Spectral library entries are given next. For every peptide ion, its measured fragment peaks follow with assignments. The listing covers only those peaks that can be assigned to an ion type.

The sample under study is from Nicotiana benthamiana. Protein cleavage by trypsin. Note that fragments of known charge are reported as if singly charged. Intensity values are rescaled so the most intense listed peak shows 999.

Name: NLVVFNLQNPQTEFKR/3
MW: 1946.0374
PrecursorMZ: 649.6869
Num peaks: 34
101.071 68 imm. Q
120.081 227 imm. F
171.149 92 int(VV-CO)
175.119 151 y1
185.165 53 int(LV-CO)
199.144 87 int(VV)
200.139 999 a2
213.160 49 int(LV)
219.149 65 int(VF-CO)
228.134 537 b2
247.144 53 int(VF)
262.118 164 int(FN)
310.176 50 b3-NH3
327.203 411 b3
356.193 61 int(NLQ)
361.187 148 int(VFN)
375.202 80 int(FNL)
450.282 62 y3
474.272 71 int(VFNL)
680.372 90 y5
905.483 879 y7
1002.500 80 y8-NH3
1019.526 587 y8
1130.559 131 y9-NH3
1147.583 417 y9
1260.669 239 y10
1357.685 101 y11-NH3
1374.711 352 y11
1504.755 142 y12-NH3
1521.779 601 y12
1603.822 123 y13-NH3
1620.848 524 y13
1702.896 75 y14-NH3
1719.915 430 y14
Confidence in the match: 0.99

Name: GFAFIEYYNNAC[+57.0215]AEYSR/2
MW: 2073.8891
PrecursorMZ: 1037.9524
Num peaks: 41
120.081 147 imm. F
136.076 44 imm. Y
175.119 59 y1
177.102 87 a2
191.118 41 int(FA-CO)
205.097 185 b2
219.113 64 int(FA)
233.165 72 int(FI-CO)
243.134 36 int(IE)
261.160 45 int(FI)
262.150 100 y2
276.134 621 b3
332.197 35 int(AFI)
390.200 44 int(FIE)
395.207 185 a4
423.202 277 b4
425.214 168 y3
461.240 29 int(AFIE)
508.291 101 a5
536.286 74 b5
554.257 89 y4
625.294 114 y5
637.335 42 a6
665.328 64 b6
785.323 223 y6
800.397 35 a7
828.389 48 b7
856.361 182 y7
970.403 239 y8
991.453 26 b8
1067.422 45 y9-NH3
1084.446 569 y9
1230.481 56 y10-NH3
1247.509 777 y10
1393.546 52 y11-NH3
1410.573 793 y11
1521.607 33 y12-H2O
1522.594 96 y12-NH3
1539.615 999 y12
1652.699 314 y13
1799.766 49 y14
Confidence in the match: 0.99

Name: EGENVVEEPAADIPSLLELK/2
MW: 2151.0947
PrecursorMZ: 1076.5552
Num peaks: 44
147.113 18 y1
187.071 26 b2
214.118 36 int(NV)
260.197 29 y2
301.114 22 int(GEN)
313.187 23 int(NVV)
316.114 27 b3
355.160 20 int(PAAD)
389.239 19 y3
400.182 37 int(GENV)
412.145 64 b4-H2O
413.128 25 b4-NH3
430.157 73 b4
442.229 19 int(ENVV)
468.246 18 int(PAADI)
501.230 94 a5
502.322 23 y4
511.214 202 b5-H2O
512.196 87 b5-NH3
529.225 192 b5
540.301 31 int(PSLLE)
600.299 23 a6
610.283 43 b6-H2O
611.266 46 b6-NH3
628.293 88 b6
653.388 26 int(PSLLEL)
739.325 28 b7-H2O
740.310 32 b7-NH3
757.335 65 b7
799.491 368 y7
868.366 17 b8-H2O
869.353 48 b8-NH3
886.378 118 b8
912.575 122 y8
1027.603 78 y9
1098.639 56 y10
1169.677 37 y11
1266.729 999 y12
1377.759 55 y13-H2O
1395.773 230 y13
1506.806 55 y14-H2O
1524.815 351 y14
1623.884 290 y15
1722.958 18 y16
Confidence in the match: 0.99

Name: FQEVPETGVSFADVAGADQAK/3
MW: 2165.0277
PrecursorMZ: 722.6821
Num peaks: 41
101.071 56 imm. Q
120.081 999 imm. F
129.102 140 y1-H2O
147.113 79 y1
187.108 60 int(VS)
207.113 111 int(SF-CO)
218.150 76 y2
227.102 75 int(PE)
235.107 116 int(SF)
259.108 112 b2-NH3
276.134 523 b2
328.150 66 int(PET)
329.181 71 y3-NH3
334.140 80 int(FAD)
346.208 83 y3
357.177 77 int(QEV)
405.178 528 b3
421.172 119 int(SFAD)
461.235 147 y4
476.251 95 a4
484.239 139 int(PETGV)
487.218 55 b4-NH3
504.245 478 b4
532.275 94 y5
571.272 130 int(PETGVS)
589.294 909 y6
660.331 995 y7
730.338 60 b6
759.401 251 y8
831.385 55 b7
870.398 182 b8-H2O
874.426 589 y9
888.409 287 b8
945.462 480 y10
987.477 162 b9
1056.499 247 b10-H2O
1074.510 203 b10
1092.530 190 y11
1179.563 316 y12
1407.642 117 b13
1662.793 157 y17
Confidence in the match: 0.99